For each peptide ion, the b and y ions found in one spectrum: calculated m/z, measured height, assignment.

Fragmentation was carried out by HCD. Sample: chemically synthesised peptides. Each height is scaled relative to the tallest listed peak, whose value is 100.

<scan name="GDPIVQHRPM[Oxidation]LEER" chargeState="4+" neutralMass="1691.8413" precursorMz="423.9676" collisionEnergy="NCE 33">
<ms2>
  <p x="173.056" h="79" label="b2"/>
  <p x="175.119" h="96" label="y1"/>
  <p x="270.108" h="4" label="b3"/>
  <p x="304.162" h="78" label="y2"/>
  <p x="316.164" h="100" label="y7^3"/>
  <p x="334.182" h="6" label="b9^3"/>
  <p x="361.850" h="3" label="y8^3"/>
  <p x="395.692" h="6" label="y6^2"/>
  <p x="433.204" h="17" label="y3"/>
  <p x="437.559" h="8" label="y10^3"/>
  <p x="473.742" h="20" label="y7^2"/>
  <p x="475.254" h="4" label="y11^3"/>
  <p x="507.605" h="5" label="y12^3"/>
  <p x="542.272" h="46" label="y8^2"/>
  <p x="606.301" h="50" label="y9^2"/>
  <p x="610.320" h="4" label="b6"/>
  <p x="655.835" h="80" label="y10^2"/>
  <p x="712.377" h="27" label="y11^2"/>
  <p x="747.378" h="98" label="b7"/>
  <p x="790.376" h="8" label="y6"/>
</ms2>
</scan>

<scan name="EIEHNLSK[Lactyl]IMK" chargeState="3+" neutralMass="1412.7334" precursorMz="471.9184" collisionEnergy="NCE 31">
<ms2>
  <p x="147.113" h="100" label="y1"/>
  <p x="196.122" h="2" label="y3^2"/>
  <p x="243.134" h="8" label="b2"/>
  <p x="255.121" h="1" label="b4^2"/>
  <p x="278.153" h="62" label="y2"/>
  <p x="296.180" h="6" label="y4^2"/>
  <p x="312.143" h="11" label="b5^2"/>
  <p x="339.696" h="4" label="y5^2"/>
  <p x="368.685" h="1" label="b6^2"/>
  <p x="372.177" h="4" label="b3"/>
  <p x="391.237" h="31" label="y3"/>
  <p x="396.238" h="3" label="y6^2"/>
  <p x="453.260" h="1" label="y7^2"/>
  <p x="509.235" h="1" label="b4"/>
  <p x="521.789" h="11" label="y8^2"/>
  <p x="568.801" h="10" label="b9^2"/>
  <p x="586.311" h="17" label="y9^2"/>
  <p x="591.353" h="53" label="y4"/>
  <p x="623.278" h="3" label="b5"/>
  <p x="634.321" h="2" label="b10^2"/>
  <p x="642.853" h="3" label="y10^2"/>
  <p x="678.385" h="61" label="y5"/>
  <p x="736.362" h="2" label="b6"/>
  <p x="791.470" h="6" label="y6"/>
  <p x="823.394" h="7" label="b7"/>
  <p x="905.512" h="12" label="y7"/>
  <p x="1023.511" h="1" label="b8"/>
</ms2>
</scan>

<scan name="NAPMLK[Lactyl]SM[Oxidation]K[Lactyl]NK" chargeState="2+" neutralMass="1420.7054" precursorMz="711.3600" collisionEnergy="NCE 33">
<ms2>
  <p x="147.113" h="78" label="y1"/>
  <p x="186.087" h="100" label="b2"/>
  <p x="261.156" h="42" label="y2"/>
  <p x="283.140" h="48" label="b3"/>
  <p x="414.181" h="22" label="b4"/>
  <p x="448.231" h="19" label="y6^2"/>
  <p x="461.272" h="45" label="y3"/>
  <p x="608.307" h="29" label="y4"/>
  <p x="618.820" h="18" label="y9^2"/>
  <p x="695.339" h="59" label="y5"/>
  <p x="895.455" h="70" label="y6"/>
  <p x="1008.539" h="50" label="y7"/>
</ms2>
</scan>

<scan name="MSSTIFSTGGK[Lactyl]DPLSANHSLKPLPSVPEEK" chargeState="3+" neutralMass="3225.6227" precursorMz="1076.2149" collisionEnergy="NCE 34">
<ms2>
  <p x="147.113" h="5" label="y1"/>
  <p x="219.080" h="15" label="b2"/>
  <p x="276.155" h="18" label="y2"/>
  <p x="407.159" h="7" label="b4"/>
  <p x="502.251" h="100" label="y4"/>
  <p x="520.244" h="5" label="b5"/>
  <p x="601.319" h="8" label="y5"/>
  <p x="667.312" h="4" label="b6"/>
  <p x="688.351" h="4" label="y6"/>
  <p x="785.404" h="35" label="y7"/>
  <p x="866.965" h="4" label="y16^2"/>
  <p x="972.033" h="46" label="y18^2"/>
  <p x="995.541" h="27" label="y9"/>
  <p x="1029.547" h="10" label="y19^2"/>
  <p x="1123.636" h="11" label="y10"/>
  <p x="1186.626" h="11" label="y22^2"/>
  <p x="1236.720" h="4" label="y11"/>
  <p x="1237.150" h="13" label="y23^2"/>
  <p x="1280.666" h="8" label="y24^2"/>
  <p x="1323.752" h="10" label="y12"/>
  <p x="1354.201" h="20" label="y25^2"/>
  <p x="1460.811" h="4" label="y13"/>
  <p x="1943.060" h="6" label="y18"/>
</ms2>
</scan>

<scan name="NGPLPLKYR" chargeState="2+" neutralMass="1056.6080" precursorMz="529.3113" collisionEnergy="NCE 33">
<ms2>
  <p x="172.072" h="4" label="b2"/>
  <p x="175.119" h="4" label="y1"/>
  <p x="269.124" h="11" label="b3"/>
  <p x="290.184" h="40" label="y4^2"/>
  <p x="338.182" h="1" label="y2"/>
  <p x="395.253" h="7" label="y6^2"/>
  <p x="443.779" h="100" label="y7^2"/>
  <p x="479.261" h="1" label="b5"/>
  <p x="579.361" h="84" label="y4"/>
  <p x="789.498" h="71" label="y6"/>
  <p x="886.551" h="13" label="y7"/>
</ms2>
</scan>

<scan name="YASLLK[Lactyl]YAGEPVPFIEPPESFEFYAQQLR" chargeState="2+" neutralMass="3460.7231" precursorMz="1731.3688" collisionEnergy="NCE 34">
<ms2>
  <p x="175.119" h="21" label="y1"/>
  <p x="235.108" h="17" label="b2"/>
  <p x="322.140" h="24" label="b3"/>
  <p x="435.224" h="32" label="b4"/>
  <p x="544.320" h="20" label="y4"/>
  <p x="548.308" h="27" label="b5"/>
  <p x="615.357" h="24" label="y5"/>
  <p x="748.424" h="22" label="b6"/>
  <p x="778.421" h="22" label="y6"/>
  <p x="925.489" h="20" label="y7"/>
  <p x="1168.589" h="11" label="b10"/>
  <p x="1288.632" h="24" label="y10"/>
  <p x="1514.727" h="11" label="y12"/>
  <p x="1611.780" h="100" label="y13"/>
  <p x="1740.823" h="9" label="y14"/>
</ms2>
</scan>

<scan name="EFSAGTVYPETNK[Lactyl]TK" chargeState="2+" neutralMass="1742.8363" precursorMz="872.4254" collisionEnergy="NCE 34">
<ms2>
  <p x="147.113" h="8" label="y1"/>
  <p x="248.160" h="4" label="y2"/>
  <p x="277.118" h="6" label="b2"/>
  <p x="364.150" h="9" label="b3"/>
  <p x="448.277" h="9" label="y3"/>
  <p x="562.320" h="11" label="y4"/>
  <p x="663.367" h="19" label="y5"/>
  <p x="889.463" h="100" label="y7"/>
  <p x="1052.526" h="58" label="y8"/>
  <p x="1151.594" h="11" label="y9"/>
  <p x="1252.642" h="6" label="y10"/>
  <p x="1309.663" h="13" label="y11"/>
</ms2>
</scan>

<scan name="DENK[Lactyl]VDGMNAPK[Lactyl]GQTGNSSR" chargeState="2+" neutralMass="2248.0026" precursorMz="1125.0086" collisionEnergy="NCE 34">
<ms2>
  <p x="175.119" h="9" label="y1"/>
  <p x="245.077" h="6" label="b2"/>
  <p x="262.151" h="6" label="y2"/>
  <p x="349.183" h="7" label="y3"/>
  <p x="359.120" h="7" label="b3"/>
  <p x="520.247" h="9" label="y5"/>
  <p x="559.236" h="32" label="b4"/>
  <p x="621.295" h="14" label="y6"/>
  <p x="658.304" h="4" label="b5"/>
  <p x="806.375" h="28" label="y8"/>
  <p x="1103.544" h="100" label="y10"/>
  <p x="1146.473" h="7" label="b10"/>
  <p x="1174.581" h="25" label="y11"/>
  <p x="1288.624" h="27" label="y12"/>
  <p x="1419.665" h="6" label="y13"/>
  <p x="1476.686" h="26" label="y14"/>
  <p x="1591.713" h="27" label="y15"/>
  <p x="1690.781" h="5" label="y16"/>
</ms2>
</scan>